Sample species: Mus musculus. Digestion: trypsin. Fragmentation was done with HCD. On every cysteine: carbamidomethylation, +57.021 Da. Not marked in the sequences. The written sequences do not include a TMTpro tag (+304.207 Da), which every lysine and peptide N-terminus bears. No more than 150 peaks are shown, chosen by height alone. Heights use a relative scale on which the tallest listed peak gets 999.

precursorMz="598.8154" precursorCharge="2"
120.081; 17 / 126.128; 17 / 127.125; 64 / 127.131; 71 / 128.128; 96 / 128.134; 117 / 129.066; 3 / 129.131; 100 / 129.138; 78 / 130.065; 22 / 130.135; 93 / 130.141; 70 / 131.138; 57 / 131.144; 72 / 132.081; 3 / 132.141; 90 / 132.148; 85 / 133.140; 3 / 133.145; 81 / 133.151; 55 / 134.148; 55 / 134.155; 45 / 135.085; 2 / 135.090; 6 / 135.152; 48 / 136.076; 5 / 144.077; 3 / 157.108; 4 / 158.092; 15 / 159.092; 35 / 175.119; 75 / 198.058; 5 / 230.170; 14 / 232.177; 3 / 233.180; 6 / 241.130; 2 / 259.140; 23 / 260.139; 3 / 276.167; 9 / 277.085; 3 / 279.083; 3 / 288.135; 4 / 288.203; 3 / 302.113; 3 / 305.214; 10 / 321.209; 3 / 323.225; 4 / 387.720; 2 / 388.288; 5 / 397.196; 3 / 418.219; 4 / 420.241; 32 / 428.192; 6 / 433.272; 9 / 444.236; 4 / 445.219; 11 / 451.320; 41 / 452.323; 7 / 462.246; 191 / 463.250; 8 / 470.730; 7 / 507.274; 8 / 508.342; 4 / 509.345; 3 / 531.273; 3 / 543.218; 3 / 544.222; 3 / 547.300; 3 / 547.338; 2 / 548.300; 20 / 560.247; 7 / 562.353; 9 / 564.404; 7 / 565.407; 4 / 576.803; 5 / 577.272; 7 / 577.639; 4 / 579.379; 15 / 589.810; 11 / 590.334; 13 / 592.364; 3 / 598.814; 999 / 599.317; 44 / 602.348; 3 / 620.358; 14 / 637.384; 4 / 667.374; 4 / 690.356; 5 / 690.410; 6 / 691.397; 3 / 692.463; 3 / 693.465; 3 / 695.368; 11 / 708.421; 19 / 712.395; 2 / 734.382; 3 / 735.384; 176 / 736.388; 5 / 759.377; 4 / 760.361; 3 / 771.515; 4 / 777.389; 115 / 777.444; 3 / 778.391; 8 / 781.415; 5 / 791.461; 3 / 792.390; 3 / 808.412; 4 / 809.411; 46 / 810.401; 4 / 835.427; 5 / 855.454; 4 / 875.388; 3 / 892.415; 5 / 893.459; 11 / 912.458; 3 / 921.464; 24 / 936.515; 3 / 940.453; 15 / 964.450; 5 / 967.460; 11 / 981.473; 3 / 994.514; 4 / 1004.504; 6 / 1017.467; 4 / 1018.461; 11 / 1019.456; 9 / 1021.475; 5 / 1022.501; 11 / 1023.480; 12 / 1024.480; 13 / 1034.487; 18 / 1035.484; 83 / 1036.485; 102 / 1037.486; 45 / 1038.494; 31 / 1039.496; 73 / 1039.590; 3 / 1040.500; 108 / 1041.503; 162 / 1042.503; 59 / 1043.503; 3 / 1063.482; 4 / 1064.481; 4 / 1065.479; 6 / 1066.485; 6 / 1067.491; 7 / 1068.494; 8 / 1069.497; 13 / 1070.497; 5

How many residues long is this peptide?
Peptide length = 7 residues.

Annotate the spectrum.
126.128 reporter
127.125 reporter
127.131 reporter
128.128 reporter
128.134 reporter
129.131 reporter
129.138 reporter
130.135 reporter
130.141 reporter
131.138 reporter
131.144 reporter
132.141 reporter
132.148 reporter
133.140 reporter
133.145 reporter
133.151 reporter
134.148 reporter
134.155 reporter
135.152 reporter
157.108 y1-H2O+
158.092 y1-NH3+
159.092 imm(W)
175.119 y1+
259.140 y2-NH3+
260.139 internal WT-CO
276.167 y2+
288.135 internal WT
302.113 internal DW
305.214 cleaved tag
420.241 b1+
444.236 y3-H2O+
445.219 y3-NH3+
462.246 y3+
463.250 y3+ M+1
507.274 b2+
560.247 y4-NH3+
577.272 y4+
589.810 prec-H2O++
592.364 a3+
598.814 prec++
599.317 prec++ M+1
602.348 b3-H2O+
620.358 b3+
690.356 y5+
735.384 b4+
736.388 b4+ M+1
759.377 y6-H2O+
760.361 y6-NH3+
777.389 y6+
778.391 y6+ M+1
921.464 b5+
994.514 a6+
1004.504 b6-H2O+
1022.501 b6+

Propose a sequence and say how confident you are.
DSLDWTR
Confidence: 0.99
Other contenders: none

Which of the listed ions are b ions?
b1, b2, b3, b4, b5 and b6.

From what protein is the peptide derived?
Bifunctional arginine demethylase and lysyl-hydroxylase JMJD6 (Jmjd6, Q9ERI5), residues 22 to 28.

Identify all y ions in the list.
y1, y2, y3, y4, y5 and y6.

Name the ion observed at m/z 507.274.
That peak, m/z 507.274, is b2+: the first 2 residues (DS), charge 1+.